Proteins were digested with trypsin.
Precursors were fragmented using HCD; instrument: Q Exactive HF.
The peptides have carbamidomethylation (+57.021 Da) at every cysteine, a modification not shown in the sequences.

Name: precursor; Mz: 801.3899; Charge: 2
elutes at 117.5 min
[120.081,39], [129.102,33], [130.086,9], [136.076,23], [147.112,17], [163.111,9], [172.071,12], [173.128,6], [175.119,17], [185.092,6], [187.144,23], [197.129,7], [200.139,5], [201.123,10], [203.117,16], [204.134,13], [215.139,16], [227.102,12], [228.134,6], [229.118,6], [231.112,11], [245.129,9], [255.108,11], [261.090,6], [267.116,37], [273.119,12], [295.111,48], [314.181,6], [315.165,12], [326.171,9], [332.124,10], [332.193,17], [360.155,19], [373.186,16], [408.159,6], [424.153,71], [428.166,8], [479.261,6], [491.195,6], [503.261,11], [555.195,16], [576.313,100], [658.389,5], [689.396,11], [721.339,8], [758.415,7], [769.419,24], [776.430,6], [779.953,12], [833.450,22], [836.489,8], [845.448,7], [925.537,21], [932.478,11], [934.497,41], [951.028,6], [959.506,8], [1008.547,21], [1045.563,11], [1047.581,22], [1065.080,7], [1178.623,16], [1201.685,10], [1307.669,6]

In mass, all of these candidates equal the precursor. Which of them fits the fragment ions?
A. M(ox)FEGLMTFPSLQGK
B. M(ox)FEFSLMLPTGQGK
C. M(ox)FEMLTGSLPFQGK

M(ox)FEMLTGSLPFQGK (C).

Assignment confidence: 99%
Ion assignments: 120.08 is imm F | 129.10 is y1-H2O+ | 130.09 is y1-NH3+ | 147.11 is y1+ | 173.13 is SL-CO internal | 187.14 is LT-CO internal | 197.13 is LT-H2O internal | 201.12 is SL internal | 204.13 is y2+ | 215.14 is LT internal | 231.11 is b2-CH4SO+ | 245.13 is PF internal | 261.09 is EM internal | 267.12 is a2+ | 295.11 is b2+ | 314.18 is y3-H2O+ | 315.17 is y3-NH3+ | 332.19 is y3+ | 360.16 is b3-CH4SO+ | 373.19 is PFQ internal | 408.16 is FEM internal | 424.15 is b3+ | 479.26 is y4+ | 491.20 is b4-CH4SO+ | 555.20 is b4+ | 576.31 is y5+ | 689.40 is y6+ | 758.42 is y7-H2O+ | 776.43 is y7+ | 833.45 is y8+ | 934.50 is y9+ | 1047.58 is y10+ | 1178.62 is y11+ | 1307.67 is y12+